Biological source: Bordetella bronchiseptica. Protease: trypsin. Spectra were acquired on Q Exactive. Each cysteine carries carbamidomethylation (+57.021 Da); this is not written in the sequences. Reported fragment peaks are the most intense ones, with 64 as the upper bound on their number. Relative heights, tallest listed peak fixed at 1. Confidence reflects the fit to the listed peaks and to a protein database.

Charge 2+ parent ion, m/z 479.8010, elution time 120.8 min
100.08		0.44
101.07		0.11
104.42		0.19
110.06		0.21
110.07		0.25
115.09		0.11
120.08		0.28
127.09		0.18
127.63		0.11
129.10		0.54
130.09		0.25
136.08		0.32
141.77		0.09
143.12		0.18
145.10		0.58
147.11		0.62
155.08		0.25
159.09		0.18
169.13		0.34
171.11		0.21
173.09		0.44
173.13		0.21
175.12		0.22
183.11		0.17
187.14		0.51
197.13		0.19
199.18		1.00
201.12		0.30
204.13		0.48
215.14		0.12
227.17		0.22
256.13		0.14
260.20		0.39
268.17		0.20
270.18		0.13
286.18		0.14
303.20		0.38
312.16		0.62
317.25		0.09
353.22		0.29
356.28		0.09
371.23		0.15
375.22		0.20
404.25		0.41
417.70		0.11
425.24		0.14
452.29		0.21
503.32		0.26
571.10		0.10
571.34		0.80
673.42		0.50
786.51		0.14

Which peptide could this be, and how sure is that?
1. ATLGIVTVGK | 99%

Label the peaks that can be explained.
y(1)-H2O 129.10, y(1)-NH3 130.09, a(2) 145.10, y(1) 147.11, b(2)-H2O 155.08, b(2) 173.09, y(2) 204.13, b(3)-H2O 268.17, internal GIV 270.18, b(3) 286.18, y(3) 303.20, internal GIVT 371.23, y(4) 404.25, y(5) 503.32, y(7) 673.42, y(8) 786.51